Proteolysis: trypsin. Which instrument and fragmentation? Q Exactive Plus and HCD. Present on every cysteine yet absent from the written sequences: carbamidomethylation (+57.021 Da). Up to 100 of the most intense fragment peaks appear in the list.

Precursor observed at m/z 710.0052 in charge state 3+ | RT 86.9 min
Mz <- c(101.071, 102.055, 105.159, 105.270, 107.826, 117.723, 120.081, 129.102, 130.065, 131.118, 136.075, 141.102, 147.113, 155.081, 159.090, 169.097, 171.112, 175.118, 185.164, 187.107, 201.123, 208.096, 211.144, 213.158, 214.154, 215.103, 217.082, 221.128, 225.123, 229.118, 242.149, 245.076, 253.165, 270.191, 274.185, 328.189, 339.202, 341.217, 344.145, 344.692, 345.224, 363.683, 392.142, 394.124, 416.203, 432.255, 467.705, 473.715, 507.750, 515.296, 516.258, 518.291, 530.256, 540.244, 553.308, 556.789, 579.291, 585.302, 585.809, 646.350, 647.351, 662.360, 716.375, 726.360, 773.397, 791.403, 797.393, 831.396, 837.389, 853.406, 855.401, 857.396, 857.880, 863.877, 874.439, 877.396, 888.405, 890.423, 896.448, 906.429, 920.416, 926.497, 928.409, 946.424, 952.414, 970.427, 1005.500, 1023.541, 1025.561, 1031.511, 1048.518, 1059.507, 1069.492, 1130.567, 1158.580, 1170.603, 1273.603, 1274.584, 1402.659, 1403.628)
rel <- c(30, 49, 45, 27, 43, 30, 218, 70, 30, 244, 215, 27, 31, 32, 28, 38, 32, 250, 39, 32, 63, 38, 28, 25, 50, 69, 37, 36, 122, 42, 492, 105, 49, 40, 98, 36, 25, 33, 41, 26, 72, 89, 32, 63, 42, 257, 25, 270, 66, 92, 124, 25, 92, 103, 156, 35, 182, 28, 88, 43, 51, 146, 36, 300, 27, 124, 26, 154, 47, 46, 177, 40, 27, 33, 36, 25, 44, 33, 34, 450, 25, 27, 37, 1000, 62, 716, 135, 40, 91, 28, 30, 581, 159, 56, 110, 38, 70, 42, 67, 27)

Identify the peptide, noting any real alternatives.
1. LRGPEYDDLVDEFM(ox)SAVR | firm

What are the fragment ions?
* 175.118 = y1
* 274.185 = y2
* 345.224 = y3
* 432.255 = y4
* 579.291 = y5
* 726.360 = y6
* 363.683 = y6++
* 855.401 = y7
* 970.427 = y8
* 1069.492 = y9
* 270.191 = b2
* 553.308 = b5
* 716.375 = b6
* 831.396 = b7
* 416.203 = b7++
* 946.424 = b8
* 473.715 = b8++
* 1059.507 = b9
* 530.256 = b9++
* 1158.580 = b10
* 1273.603 = b11
* 1402.659 = b12
* 515.296 = y5-CH4SO
* 662.360 = y6-CH4SO
* 791.403 = y7-CH4SO
* 837.389 = y7-H2O
* 906.429 = y8-CH4SO
* 952.414 = y8-H2O
* 1005.500 = y9-CH4SO
* 253.165 = b2-NH3
* 928.409 = b8-H2O
* 1031.511 = a9
* 155.081 = int. GP
* 171.112 = int. AV
* 185.164 = int. LV-CO
* 187.107 = int. VD-CO
* 201.123 = int. DL-CO
* 213.158 = int. LV
* 215.103 = int. VD
* 217.082 = int. DE-CO
* 229.118 = int. DL
* 245.076 = int. DE
* 328.189 = int. DLV
* 344.145 = int. DDL
* 392.142 = int. DEF
* 394.124 = int. YDD
* 102.055 = Imm-E
* 120.081 = Imm-F
* 136.075 = Imm-Y

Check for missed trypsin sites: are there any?
1 left uncut: after R2.

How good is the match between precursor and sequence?
By calculation the m/z is 710.0054, which means an error of -0.2 ppm.

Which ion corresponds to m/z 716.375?
Peak at m/z 716.375, assigned b6: the first 6 residues (LRGPEY), charge 1+.

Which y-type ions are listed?
y1, y2, y3, y4, y5, y6, y7, y8 and y9.